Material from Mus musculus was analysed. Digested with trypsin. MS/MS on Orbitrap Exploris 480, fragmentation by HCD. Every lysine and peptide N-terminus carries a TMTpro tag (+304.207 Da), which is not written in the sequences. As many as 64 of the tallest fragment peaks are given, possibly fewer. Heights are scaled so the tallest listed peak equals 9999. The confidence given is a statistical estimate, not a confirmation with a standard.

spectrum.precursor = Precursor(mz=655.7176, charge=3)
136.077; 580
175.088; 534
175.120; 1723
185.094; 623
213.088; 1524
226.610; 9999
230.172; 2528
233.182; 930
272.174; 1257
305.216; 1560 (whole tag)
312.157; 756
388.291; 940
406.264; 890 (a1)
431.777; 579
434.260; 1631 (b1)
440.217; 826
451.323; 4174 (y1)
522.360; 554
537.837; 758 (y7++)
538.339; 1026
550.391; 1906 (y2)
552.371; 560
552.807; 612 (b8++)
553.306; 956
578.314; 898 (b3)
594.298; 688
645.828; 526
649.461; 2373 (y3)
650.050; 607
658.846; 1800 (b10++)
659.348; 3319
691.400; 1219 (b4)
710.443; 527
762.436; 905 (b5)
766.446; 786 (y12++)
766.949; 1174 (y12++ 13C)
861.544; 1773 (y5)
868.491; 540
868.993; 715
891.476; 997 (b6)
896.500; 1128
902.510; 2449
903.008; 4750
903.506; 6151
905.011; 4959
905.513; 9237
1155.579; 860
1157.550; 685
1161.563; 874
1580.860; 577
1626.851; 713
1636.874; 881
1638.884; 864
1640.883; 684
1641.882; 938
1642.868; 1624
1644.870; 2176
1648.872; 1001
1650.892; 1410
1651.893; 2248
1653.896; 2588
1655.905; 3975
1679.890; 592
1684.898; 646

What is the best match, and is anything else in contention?
  EGSLAEGRPDVVK (very high)

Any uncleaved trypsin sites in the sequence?
Missed sites: 0.

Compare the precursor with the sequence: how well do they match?
The error is +6.2 ppm relative to the theoretical m/z of 655.7135.

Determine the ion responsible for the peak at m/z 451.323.
Peak m/z 451.323 -> y1: the last residue (K), charge 1+.